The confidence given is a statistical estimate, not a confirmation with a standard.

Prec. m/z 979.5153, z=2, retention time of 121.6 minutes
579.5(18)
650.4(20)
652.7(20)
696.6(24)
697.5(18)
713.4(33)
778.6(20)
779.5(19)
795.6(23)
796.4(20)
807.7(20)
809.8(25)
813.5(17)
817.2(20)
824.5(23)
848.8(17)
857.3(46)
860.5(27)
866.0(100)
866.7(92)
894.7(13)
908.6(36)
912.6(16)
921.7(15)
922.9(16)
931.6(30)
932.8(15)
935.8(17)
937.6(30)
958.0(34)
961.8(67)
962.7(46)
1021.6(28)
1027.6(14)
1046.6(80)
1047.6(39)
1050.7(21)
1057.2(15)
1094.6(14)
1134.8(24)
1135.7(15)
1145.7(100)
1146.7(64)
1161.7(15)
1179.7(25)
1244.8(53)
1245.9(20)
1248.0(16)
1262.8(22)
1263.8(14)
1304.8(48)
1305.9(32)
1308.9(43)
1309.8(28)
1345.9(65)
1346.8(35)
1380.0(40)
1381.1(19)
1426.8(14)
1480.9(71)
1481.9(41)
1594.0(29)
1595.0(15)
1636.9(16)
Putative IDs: {"VQHLTAEEIIQYISDAK": "99%"}
Mods: none; Elemental formula: C87H140N22O29; Cleavages seen: 11 of 16; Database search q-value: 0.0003; Organism: Staphylococcus aureus; Precursor neutral mass: 1957.016 Da; Order taken from the database: V1-Q2, I13-K17
Fragment ions: 866.0 [y15^2+]; 1480.9 [y13]; 1244.8 [b11-18]; 1308.9 [y11]; 1481.9 [y13 M+1]; 1380.0 [y12]; 908.6 [b8]; 713.4 [b12^2+]; 937.6 [y8]; 1594.0 [y14]; 1021.6 [b9]; 1309.8 [y11 M+1]; 1179.7 [y10]; 1134.8 [b10]; 696.6 [y6]; 824.5 [y7]; 1262.8 [b11]; 1050.7 [y9]; 1245.9 [b11-18 M+1]; 650.4 [b6]; 1381.1 [y12 M+1]; 779.5 [b7]; 579.5 [b5]; 1161.7 [y10-18]; 1135.7 [b10 M+1]; 1595.0 [y14 M+1]; 1263.8 [b11 M+1]

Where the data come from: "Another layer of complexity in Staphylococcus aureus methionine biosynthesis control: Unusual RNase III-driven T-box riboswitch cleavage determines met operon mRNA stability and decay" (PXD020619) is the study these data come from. In terms of species, the sample is from Staphylococcus aureus subsp. aureus str. Newman. Proteins were cut into peptides with trypsin. Acquired with CID fragmentation. Expect fragment mass errors of up to 0.5 m/z.